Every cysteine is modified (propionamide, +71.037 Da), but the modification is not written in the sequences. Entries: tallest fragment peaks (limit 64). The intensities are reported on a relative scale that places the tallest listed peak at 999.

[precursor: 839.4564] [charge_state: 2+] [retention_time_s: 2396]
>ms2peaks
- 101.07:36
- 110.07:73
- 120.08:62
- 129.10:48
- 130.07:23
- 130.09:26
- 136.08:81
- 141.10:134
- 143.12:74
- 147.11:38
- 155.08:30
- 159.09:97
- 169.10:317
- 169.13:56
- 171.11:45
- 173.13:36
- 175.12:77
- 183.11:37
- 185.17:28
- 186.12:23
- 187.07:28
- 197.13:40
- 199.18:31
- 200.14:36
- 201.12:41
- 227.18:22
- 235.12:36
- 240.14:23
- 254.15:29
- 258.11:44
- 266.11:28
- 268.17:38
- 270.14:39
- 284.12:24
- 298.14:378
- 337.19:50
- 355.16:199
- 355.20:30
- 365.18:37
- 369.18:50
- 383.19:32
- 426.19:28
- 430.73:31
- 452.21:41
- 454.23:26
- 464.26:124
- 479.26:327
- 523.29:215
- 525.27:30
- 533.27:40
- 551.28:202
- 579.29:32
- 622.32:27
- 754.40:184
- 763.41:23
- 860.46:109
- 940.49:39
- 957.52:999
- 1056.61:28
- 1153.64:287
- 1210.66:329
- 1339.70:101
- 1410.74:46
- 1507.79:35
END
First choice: AVPAEGPVPPAIDFAAR [0.99]
Mods: none; Precursor mass error: +5.7 ppm; Intensity explained: 78%; Bonds covered: 12 of 16; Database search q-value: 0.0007; Termini: one end was not made by the enzyme
Peak labels:
mz,ion
120.08,imm. F
141.10,internal PA-CO
143.12,a_2
155.08,internal GP
169.10,internal PA
169.13,internal VP-CO
171.11,b_2
175.12,y_1
187.07,internal EG
197.13,internal VP
254.15,internal GPV
258.11,internal AEG
266.11,internal EGP-H2O
268.17,b_3
284.12,internal EGP
298.14,internal PAE
355.16,internal PAEG
383.19,internal EGPV
430.73,y_8++
452.21,internal PAEGP
464.26,y_4
479.26,y_9++
525.27,b_6
551.28,internal PAEGPV
579.29,y_5
622.32,b_7
754.40,y_15++
763.41,y_7
860.46,y_8
940.49,y_9-NH3
957.52,y_9
1153.64,y_11
1210.66,y_12
1339.70,y_13
1410.74,y_14
1507.79,y_15

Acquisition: The digestion used trypsin. Instrument of acquisition: Q Exactive.